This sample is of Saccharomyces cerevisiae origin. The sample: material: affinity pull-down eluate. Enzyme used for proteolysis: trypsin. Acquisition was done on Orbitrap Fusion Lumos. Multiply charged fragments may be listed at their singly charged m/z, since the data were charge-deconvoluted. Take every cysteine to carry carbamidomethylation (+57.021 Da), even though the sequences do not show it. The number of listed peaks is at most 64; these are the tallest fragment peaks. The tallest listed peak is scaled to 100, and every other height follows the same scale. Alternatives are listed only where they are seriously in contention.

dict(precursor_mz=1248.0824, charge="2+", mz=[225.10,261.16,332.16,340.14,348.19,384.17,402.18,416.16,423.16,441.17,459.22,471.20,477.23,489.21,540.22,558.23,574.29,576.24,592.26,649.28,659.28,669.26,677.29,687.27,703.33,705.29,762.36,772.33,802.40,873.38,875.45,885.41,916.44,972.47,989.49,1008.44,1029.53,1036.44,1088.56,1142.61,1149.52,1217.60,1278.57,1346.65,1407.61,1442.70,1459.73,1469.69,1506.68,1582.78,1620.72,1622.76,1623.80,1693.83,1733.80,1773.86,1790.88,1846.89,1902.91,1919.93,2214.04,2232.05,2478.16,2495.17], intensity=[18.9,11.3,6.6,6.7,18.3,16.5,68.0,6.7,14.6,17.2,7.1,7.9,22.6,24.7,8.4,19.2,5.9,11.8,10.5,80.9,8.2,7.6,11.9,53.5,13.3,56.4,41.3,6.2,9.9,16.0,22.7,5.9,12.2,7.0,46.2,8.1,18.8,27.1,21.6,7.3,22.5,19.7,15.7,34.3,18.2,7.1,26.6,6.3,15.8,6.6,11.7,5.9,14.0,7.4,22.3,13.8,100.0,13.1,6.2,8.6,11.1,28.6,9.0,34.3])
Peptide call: TYHSSEPAYIEEVNLIGDESNK
Match probability: 99%
Modifications: none
Calculated mass: 2494.1500 Da
Mass error: +0.1 ppm
Matched intensity: 85%
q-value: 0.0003
Matched peaks: 225.10 [internal-HS] | 261.16 [y2] | 332.16 [internal-PAY] | 348.19 [y3] | 384.17 [b3-18] | 402.18 [b3] | 441.17 [internal-HSSE] | 459.22 [y4-18] | 471.20 [b4-18] | 477.23 [y4] | 489.21 [b4] | 558.23 [b5-18] | 574.29 [internal-PAYIE] | 576.24 [b5] | 592.26 [y5] | 649.28 [y6] | 677.29 [a6] | 687.27 [b6-18] | 703.33 [internal-PAYIEE] | 705.29 [b6] | 762.36 [y7] | 873.38 [b8] | 875.45 [y8] | 972.47 [y9-17] | 989.49 [y9] | 1008.44 [a9] | 1036.44 [b9] | 1088.56 [y10] | 1149.52 [b10] | 1217.60 [y11] | 1278.57 [b11] | 1346.65 [y12] | 1407.61 [b12] | 1442.70 [y13-17] | 1459.73 [y13] | 1506.68 [b13] | 1620.72 [b14] | 1693.83 [y15] | 1733.80 [b15] | 1773.86 [y16-17] | 1790.88 [y16] | 1846.89 [b16] | 1902.91 [y17-17] | 1919.93 [y17] | 2214.04 [y20-17] | 2495.17 [parent]